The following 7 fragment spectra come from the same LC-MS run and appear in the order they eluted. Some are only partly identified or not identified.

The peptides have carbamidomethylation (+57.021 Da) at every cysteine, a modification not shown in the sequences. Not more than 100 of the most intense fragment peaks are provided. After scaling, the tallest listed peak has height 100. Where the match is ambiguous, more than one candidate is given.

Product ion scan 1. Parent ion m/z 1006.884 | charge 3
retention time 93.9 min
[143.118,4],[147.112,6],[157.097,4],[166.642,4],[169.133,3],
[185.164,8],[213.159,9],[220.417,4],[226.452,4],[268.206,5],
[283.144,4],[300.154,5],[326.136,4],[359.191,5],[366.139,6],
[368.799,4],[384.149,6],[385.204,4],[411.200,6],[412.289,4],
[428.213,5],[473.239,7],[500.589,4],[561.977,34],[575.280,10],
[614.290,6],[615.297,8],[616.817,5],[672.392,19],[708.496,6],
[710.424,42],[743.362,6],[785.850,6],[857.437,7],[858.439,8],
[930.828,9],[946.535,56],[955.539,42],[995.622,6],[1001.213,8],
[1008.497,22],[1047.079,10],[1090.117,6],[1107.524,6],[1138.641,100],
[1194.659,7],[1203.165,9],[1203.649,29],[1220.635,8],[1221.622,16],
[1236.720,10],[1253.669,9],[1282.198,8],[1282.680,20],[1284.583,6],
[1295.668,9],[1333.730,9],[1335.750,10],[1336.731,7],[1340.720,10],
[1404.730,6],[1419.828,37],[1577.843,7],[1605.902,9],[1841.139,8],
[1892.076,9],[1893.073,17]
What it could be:
  LVQNGTEPSSLPFLDPNARPLVPEVSIK isolated at M+1 - 80%
  LVQN(deam)GTEPSSLPFLDPNARPLVPEVSIK - 10%
From protein: Multifunctional protein CAD (CAD, P27708) | Protein's organism: Homo sapiens
Fragment assignments (best match):
147.11: y1 +K
672.39: y6
1419.83: y13
710.42: y13²⁺
1892.08: y17
946.54: y17²⁺
1090.12: y20²⁺ +SSL
1138.64: y21²⁺ +P
1203.17: y22²⁺ +E
1253.67: y23²⁺ +T
1282.20: y24²⁺ +G
213.16: b2 +LV
1194.66: y22-NH3²⁺
185.16: a2
473.24: internal PFLD
1893.07: y17 M+1

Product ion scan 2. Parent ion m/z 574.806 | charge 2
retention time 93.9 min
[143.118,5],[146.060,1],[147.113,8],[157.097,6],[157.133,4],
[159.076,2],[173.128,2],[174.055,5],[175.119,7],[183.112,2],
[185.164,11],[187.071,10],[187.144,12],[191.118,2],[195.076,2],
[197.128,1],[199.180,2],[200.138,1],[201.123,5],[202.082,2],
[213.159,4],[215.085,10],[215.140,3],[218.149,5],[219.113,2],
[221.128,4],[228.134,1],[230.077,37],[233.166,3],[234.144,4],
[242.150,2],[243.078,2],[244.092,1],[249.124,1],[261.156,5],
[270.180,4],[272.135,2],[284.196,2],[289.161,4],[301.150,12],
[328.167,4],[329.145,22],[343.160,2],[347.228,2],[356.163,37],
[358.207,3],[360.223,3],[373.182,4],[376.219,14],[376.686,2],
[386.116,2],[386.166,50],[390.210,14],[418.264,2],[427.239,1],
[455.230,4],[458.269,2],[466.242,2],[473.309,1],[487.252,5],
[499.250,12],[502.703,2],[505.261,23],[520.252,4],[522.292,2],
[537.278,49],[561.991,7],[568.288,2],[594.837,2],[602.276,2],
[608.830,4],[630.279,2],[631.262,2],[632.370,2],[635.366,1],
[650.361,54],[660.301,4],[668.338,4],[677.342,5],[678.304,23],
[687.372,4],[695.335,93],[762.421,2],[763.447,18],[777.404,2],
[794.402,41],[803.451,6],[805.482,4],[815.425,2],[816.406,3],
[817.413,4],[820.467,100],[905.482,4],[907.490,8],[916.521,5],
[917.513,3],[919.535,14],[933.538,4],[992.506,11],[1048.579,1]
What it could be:
  (carb)-GEVGLLFTNR - 99%
Elemental formula: C50H81N15O16 | From protein: mRNA turnover protein 4 homolog (MRTO4, Q9UKD2) | Protein's organism: Homo sapiens
Fragment assignments:
175.12: y1 +R
289.16: y2 +N
390.21: y3 +T
537.28: y4 +F
650.36: y5 +L
763.45: y6 +L
820.47: y7 +G
919.54: y8 +V
1048.58: y9 +E
230.08: b2 +(carb)-GE
329.15: b3 +V
386.17: b4 +G
499.25: b5 +L
272.14: y2-NH3
373.18: y3-NH3
520.25: y4-NH3
202.08: a2
301.15: a3
157.10: internal VG
221.13: internal FT-CO
249.12: internal FT
270.18: internal VGL
284.20: internal GLL

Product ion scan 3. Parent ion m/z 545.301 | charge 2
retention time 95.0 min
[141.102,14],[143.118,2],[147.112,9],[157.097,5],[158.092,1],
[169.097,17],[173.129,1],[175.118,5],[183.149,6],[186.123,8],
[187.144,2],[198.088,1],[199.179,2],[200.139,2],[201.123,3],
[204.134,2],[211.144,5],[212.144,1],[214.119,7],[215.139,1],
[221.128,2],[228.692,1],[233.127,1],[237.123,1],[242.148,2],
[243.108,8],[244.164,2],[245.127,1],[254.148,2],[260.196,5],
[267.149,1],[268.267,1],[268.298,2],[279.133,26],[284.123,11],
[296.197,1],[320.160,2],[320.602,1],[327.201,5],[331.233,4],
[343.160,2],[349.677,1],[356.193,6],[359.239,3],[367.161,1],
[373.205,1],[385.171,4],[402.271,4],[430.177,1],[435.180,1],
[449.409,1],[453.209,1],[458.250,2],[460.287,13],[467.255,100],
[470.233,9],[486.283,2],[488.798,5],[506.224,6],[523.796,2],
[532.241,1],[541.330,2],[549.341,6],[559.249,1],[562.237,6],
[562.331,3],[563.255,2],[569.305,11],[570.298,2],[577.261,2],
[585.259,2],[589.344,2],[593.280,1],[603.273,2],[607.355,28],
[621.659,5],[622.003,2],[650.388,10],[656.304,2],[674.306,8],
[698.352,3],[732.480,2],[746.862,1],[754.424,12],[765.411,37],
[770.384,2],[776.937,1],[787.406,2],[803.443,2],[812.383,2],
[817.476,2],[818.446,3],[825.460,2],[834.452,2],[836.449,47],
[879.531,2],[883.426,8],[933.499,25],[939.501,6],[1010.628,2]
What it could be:
  (carb)-IPADTFAALK - 99%
Elemental formula: C50H80N12O15 | From protein: Ras GTPase-activating-like protein IQGAP1 (IQGAP1, P46940) | Protein's organism: Homo sapiens
Fragment assignments:
147.11: y1 +K
260.20: y2 +L
331.23: y3 +A
402.27: y4 +A
549.34: y5 +F
650.39: y6 +T
765.41: y7 +D
836.45: y8 +A
933.50: y9 +P
467.26: y9²⁺
157.10: b1 +(carb)-I
254.15: b2 +P
458.25: y9-H2O²⁺
141.10: internal PA-CO
169.10: internal PA
284.12: internal PAD
320.16: internal TFA
385.17: internal PADT
532.24: internal PADTF
603.27: internal PADTFA

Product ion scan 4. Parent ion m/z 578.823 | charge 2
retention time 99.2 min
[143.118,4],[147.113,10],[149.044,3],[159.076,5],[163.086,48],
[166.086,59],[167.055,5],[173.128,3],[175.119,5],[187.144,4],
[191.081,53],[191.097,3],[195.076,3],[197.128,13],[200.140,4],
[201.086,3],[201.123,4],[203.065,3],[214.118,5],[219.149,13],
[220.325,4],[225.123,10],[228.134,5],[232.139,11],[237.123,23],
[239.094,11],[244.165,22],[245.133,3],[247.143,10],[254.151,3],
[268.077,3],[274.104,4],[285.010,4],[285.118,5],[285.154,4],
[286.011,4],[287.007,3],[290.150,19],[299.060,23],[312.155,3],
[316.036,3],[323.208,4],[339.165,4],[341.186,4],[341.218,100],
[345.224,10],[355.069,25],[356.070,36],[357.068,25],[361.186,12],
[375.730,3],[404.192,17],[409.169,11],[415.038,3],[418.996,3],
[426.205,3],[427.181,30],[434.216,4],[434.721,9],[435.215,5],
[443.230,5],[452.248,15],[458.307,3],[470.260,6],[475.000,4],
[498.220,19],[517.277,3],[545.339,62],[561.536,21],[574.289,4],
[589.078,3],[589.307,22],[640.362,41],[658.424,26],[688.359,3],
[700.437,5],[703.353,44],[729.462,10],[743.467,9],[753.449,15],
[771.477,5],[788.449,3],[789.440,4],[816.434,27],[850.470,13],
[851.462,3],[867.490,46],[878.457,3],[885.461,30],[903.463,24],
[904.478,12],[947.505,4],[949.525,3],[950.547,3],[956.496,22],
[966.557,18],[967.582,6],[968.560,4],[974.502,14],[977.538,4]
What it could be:
  (carb)-FVNLGIEPPK - 99%
Elemental formula: C54H85N13O15 | From protein: 26S proteasome regulatory subunit 7 (PSMC2, P35998) | Protein's organism: Homo sapiens
Fragment assignments:
147.11: y1 +K
244.17: y2 +P
341.22: y3 +P
470.26: y4 +E
640.36: y6 +GI
753.45: y7 +L
867.49: y8 +N
966.56: y9 +V
191.08: b1 +(carb)-F
290.15: b2 +V
404.19: b3 +N
517.28: b4 +L
323.21: y3-H2O
452.25: y4-H2O
850.47: y8-NH3
949.53: y9-NH3
163.09: a1
285.15: internal NLG

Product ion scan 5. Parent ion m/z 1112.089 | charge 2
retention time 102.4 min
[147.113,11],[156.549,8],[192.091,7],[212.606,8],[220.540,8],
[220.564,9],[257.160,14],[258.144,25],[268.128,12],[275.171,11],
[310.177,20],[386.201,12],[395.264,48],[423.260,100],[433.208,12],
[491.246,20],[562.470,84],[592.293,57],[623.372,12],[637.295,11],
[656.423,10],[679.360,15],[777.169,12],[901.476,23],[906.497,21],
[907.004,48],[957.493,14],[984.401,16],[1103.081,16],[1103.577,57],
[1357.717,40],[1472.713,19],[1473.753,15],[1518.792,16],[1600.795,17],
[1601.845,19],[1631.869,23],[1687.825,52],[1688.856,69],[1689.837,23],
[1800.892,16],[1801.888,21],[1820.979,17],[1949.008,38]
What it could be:
  (pyro)-QVVILSQDSFYRVLTSEQK - 99%
Elemental formula: C100H159N25O32 | From protein: Uridine-cytidine kinase 2 (UCK2, Q9BZX2) | Protein's organism: Homo sapiens
Fragment assignments:
147.11: y1 +K
275.17: y2 +Q
491.25: y4 +SE
592.29: y5 +T
1357.72: y11
679.36: y11²⁺
1472.71: y12 +D
1600.80: y13 +Q
1687.83: y14 +S
1800.89: y15 +L
957.49: y16²⁺ +I
310.18: b3 +(pyro)-QVV
423.26: b4 +I
623.37: b6 +LS
1518.79: b13
1631.87: b14 +L
1949.01: b17 +TSE
257.16: y2-H2O
258.14: y2-NH3
386.20: y3-H2O
901.48: b16-H2O²⁺
395.26: a4
1103.08: parent-H2O²⁺
1103.58: parent-NH3²⁺
1801.89: y15 M+1

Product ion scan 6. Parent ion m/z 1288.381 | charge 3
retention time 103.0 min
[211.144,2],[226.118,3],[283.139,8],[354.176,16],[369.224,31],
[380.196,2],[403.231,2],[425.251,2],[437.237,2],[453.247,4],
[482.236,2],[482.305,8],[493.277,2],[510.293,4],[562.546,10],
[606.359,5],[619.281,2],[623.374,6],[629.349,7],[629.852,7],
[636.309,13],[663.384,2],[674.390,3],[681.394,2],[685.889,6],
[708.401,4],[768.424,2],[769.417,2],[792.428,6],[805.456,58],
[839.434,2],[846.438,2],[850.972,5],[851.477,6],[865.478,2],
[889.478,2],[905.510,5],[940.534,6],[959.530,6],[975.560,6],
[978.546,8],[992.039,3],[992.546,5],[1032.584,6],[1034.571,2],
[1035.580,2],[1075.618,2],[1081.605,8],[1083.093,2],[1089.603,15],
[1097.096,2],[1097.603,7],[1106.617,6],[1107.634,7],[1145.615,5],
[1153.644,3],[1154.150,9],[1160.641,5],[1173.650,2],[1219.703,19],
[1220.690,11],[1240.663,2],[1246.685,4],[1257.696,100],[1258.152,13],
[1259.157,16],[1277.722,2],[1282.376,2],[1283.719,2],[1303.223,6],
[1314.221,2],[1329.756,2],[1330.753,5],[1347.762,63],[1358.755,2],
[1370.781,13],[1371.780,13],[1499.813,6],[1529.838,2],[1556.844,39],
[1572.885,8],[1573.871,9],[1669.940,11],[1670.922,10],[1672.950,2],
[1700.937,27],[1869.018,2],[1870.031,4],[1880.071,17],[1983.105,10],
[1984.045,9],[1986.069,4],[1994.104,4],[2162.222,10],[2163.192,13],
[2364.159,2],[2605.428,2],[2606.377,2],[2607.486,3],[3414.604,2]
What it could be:
  KPGILGDSPLGALQPGAQPANPLLGELPAGGGLPPELPPR isolated at M+1 - 90%
Elemental formula: C175H285N47O51 | From protein: Ribonucleoprotein PTB-binding 1 (RAVER1, Q8IY67) | Protein's organism: Homo sapiens
Fragment assignments:
369.22: y3 +PPR
482.31: y4 +L
708.40: y6 +PE
805.46: y7 +P
403.23: y7²⁺
975.56: y9 +GL
1032.58: y10 +G
1089.60: y11 +G
1160.64: y12 +A
1257.70: y13 +P
629.35: y13²⁺
1370.78: y14 +L
685.89: y14²⁺
1499.81: y15 +E
1556.84: y16 +G
1669.94: y17 +L
1880.07: y19 +PL
940.53: y19²⁺
1994.10: y20 +N
2162.22: y22 +PA
1081.61: y22²⁺
1145.62: y23²⁺ +Q
681.39: b7
768.42: b8 +S
865.48: b9 +P
978.55: b10 +L
1035.58: b11 +G
1106.62: b12 +A
1219.70: b13 +L
1347.76: b14 +Q
674.39: b14²⁺
1572.89: b17 +PGA
1700.94: b18 +Q
850.97: b18²⁺
1869.02: b20 +PA
992.04: b21²⁺ +N
1097.10: b23²⁺ +PL
1153.64: b24²⁺ +L
1246.69: b26²⁺ +GE
2605.43: b27 +L
1303.22: b27²⁺
1240.66: y13-NH3
663.38: b7-H2O
1329.76: b14-H2O
1330.75: b14-NH3
1173.65: b25-NH3²⁺
1282.38: parent-NH3³⁺
211.14: internal PL
226.12: internal QP
283.14: internal QPG
354.18: internal QPGA
437.24: internal LPPE
453.25: internal PAGGGL
493.28: internal PANPL
510.29: internal PLLGE
606.36: internal PANPLL
623.37: internal PLLGEL
629.85: y13²⁺ M+1
851.48: b18²⁺ M+1
992.55: b21²⁺ M+1
1097.60: b23²⁺ M+1
1154.15: b24²⁺ M+1
1371.78: y14 M+1
1870.03: b20 M+1

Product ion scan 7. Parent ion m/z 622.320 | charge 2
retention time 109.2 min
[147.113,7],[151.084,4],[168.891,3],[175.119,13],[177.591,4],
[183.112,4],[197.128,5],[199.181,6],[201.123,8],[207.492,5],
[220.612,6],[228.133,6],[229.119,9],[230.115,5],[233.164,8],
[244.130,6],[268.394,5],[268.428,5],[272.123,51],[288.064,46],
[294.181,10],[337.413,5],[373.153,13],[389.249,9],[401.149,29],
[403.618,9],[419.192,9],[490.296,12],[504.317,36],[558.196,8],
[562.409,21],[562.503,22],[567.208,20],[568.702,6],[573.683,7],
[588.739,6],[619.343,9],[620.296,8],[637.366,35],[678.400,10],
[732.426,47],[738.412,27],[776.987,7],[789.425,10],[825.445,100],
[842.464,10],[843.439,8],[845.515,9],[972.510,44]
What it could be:
  (carb)-DLFSTFTITR - 99%
Elemental formula: C56H86N14O18 | From protein: Lysosomal alpha-mannosidase (MAN2B1, O00754) | Protein's organism: Homo sapiens
Fragment assignments:
175.12: y1 +R
389.25: y3 +IT
490.30: y4 +T
637.37: y5 +F
738.41: y6 +T
825.45: y7 +S
972.51: y8 +F
272.12: b2 +(carb)-DL
419.19: b3 +F
244.13: a2

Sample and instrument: The sample was taken from Homo sapiens. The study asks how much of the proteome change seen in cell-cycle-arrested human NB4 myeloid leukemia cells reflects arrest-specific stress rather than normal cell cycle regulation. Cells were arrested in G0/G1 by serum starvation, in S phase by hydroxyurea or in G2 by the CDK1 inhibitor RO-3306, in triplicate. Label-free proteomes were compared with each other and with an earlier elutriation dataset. The sample: strain: NB4; material: cells; medium: RPMI-1640; method: label-free nanoLC-MS/MS, Q Exactive, Top10 HCD. The protease used was trypsin. MS2 fragmentation method: HCD.